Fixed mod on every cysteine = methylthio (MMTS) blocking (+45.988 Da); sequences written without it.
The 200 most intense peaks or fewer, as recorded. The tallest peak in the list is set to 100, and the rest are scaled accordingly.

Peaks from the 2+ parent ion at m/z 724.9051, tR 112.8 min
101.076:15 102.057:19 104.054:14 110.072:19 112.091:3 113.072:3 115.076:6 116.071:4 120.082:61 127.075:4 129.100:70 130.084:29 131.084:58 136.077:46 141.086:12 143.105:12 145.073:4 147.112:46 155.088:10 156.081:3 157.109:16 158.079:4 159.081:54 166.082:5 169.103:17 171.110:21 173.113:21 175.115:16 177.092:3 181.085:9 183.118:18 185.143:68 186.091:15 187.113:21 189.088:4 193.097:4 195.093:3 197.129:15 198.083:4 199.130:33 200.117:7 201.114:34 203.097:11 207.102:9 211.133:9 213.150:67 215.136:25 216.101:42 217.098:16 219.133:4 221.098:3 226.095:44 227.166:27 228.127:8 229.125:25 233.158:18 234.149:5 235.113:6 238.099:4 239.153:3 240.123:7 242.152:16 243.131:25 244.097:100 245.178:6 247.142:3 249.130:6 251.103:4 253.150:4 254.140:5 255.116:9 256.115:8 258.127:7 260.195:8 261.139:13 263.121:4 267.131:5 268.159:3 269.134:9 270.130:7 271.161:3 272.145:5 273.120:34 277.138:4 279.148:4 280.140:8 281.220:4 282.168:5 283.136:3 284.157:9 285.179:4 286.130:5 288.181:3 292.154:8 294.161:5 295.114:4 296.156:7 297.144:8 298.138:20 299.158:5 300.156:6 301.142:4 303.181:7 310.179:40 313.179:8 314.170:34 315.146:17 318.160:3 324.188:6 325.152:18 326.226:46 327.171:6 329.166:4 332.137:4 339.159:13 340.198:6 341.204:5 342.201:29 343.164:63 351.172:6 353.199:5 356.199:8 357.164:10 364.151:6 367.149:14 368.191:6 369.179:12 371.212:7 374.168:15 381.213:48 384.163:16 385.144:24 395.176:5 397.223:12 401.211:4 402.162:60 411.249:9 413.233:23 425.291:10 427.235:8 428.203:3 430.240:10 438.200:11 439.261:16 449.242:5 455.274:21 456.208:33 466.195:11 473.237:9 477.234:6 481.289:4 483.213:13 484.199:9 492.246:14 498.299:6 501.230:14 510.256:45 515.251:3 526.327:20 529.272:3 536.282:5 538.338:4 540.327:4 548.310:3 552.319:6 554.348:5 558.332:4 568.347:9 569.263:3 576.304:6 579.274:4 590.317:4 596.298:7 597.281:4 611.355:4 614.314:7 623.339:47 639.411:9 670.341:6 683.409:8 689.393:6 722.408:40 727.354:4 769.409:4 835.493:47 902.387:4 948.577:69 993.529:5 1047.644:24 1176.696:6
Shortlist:
* SANEVLLVIEAYK, 0.99
Modifications: none
Elemental formula: C66H109N15O21
Calculated monoisotopic mass: 1447.7922 Da
Error: +2.3 ppm
Backbone bonds with an ion: 10 of 12
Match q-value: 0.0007
Order not fixed by the main ion series: S1-N3
Peak labels:
- a2, 131.084
- immonium Y, 136.077
- y1, 147.112
- b3, 273.120
- y2, 310.179
- IEA internal, 314.170
- NEV-H2O internal, 325.152
- EVL internal, 342.201
- NEV internal, 343.164
- EAY internal, 364.151
- a4, 374.168
- y3, 381.213
- b4, 402.162
- a5, 473.237
- IEAY internal, 477.234
- b5-NH3, 484.199
- y4-H2O, 492.246
- b5, 501.230
- y4, 510.256
- b6, 614.314
- y5, 623.339
- y6, 722.408
- y7, 835.493
- y8, 948.577
- y9, 1047.644
- y10, 1176.696

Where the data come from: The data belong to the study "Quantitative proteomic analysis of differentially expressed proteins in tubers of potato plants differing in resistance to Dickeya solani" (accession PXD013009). The sample analysed here came from Solanum tuberosum. The peptides come from proteins digested with trypsin. Source instrument: Q Exactive.